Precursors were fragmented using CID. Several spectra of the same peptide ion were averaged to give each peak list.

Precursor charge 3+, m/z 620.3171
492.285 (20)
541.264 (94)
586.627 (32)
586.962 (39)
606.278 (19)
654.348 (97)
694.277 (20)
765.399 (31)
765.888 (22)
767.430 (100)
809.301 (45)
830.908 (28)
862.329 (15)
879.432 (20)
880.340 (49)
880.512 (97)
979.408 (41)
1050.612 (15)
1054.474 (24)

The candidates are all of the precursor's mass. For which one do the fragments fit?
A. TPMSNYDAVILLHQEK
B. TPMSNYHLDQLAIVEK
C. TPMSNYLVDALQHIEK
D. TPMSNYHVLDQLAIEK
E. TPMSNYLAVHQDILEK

It's A: TPMSNYDAVILLHQEK. Count the b and y ions that match: 12 for A, 4 for B, 6 for C, 4 for D and 4 for E.

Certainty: 0.99
Fragment matches: 541.264 y4, 654.348 y5, 767.430 y6, 880.512 y7, 1050.612 y9, 765.399 y13^2+, 830.908 y14^2+, 879.432 y15^2+, 586.627 y15^3+, 694.277 b6, 809.301 b7, 880.340 b8, 979.408 b9, 862.329 b8-18, 492.285 int(LLHQ), 586.962 y15^3+ M+1, 765.888 y13^2+ M+1